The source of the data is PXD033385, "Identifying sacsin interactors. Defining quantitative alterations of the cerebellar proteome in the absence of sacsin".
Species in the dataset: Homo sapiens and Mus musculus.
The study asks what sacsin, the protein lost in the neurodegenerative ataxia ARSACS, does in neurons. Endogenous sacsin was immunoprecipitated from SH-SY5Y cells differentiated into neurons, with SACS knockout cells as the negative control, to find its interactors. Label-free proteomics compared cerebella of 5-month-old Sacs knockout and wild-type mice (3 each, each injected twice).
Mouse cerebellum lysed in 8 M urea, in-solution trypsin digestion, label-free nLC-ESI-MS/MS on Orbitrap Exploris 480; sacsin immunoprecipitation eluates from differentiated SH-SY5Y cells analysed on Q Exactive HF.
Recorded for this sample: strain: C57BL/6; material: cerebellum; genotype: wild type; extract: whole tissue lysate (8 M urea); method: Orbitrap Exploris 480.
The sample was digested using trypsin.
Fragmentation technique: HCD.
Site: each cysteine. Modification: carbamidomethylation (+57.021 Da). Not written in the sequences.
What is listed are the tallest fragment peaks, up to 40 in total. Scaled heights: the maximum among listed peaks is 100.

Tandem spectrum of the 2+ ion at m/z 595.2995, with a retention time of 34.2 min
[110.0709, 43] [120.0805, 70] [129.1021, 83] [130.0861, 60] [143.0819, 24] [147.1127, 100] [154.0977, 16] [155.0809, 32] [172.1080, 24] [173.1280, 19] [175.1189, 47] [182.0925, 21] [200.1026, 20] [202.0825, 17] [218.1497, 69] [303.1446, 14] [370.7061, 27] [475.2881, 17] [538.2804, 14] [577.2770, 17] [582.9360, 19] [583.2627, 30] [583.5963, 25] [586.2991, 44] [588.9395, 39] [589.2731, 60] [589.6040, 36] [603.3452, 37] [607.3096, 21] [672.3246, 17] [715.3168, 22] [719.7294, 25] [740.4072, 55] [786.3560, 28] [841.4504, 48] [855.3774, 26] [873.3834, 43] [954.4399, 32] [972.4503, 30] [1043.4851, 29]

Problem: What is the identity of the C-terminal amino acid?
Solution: Lysine (K).

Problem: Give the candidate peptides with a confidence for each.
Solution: GGSFTHQASVAK, 99%

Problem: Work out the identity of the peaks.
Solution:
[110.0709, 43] [H immonium] [120.0805, 70] [F immonium] [129.1021, 83] [y1-18] [130.0861, 60] [y1-17] [143.0819, 24] [n/a] [147.1127, 100] [y1] [154.0977, 16] [n/a] [155.0809, 32] [n/a] [172.1080, 24] [internal-QA-28] [173.1280, 19] [n/a] [175.1189, 47] [n/a] [182.0925, 21] [n/a] [200.1026, 20] [internal-QA] [202.0825, 17] [b3] [218.1497, 69] [y2] [303.1446, 14] [n/a] [370.7061, 27] [y7^2] [475.2881, 17] [y5] [538.2804, 14] [y10^2] [577.2770, 17] [n/a] [582.9360, 19] [n/a] [583.2627, 30] [n/a] [583.5963, 25] [n/a] [586.2991, 44] [parent-18^2] [588.9395, 39] [n/a] [589.2731, 60] [n/a] [589.6040, 36] [n/a] [603.3452, 37] [y6] [607.3096, 21] [n/a] [672.3246, 17] [n/a] [715.3168, 22] [b7] [719.7294, 25] [n/a] [740.4072, 55] [y7] [786.3560, 28] [b8] [841.4504, 48] [y8] [855.3774, 26] [b9-18] [873.3834, 43] [b9] [954.4399, 32] [b10-18] [972.4503, 30] [b10] [1043.4851, 29] [b11]

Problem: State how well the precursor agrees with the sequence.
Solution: Calculated m/z 595.3016 implies an error of -3.6 ppm.

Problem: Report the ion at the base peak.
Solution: The m/z 147.1127 peak is y1, meaning the last residue (K), charge 1+.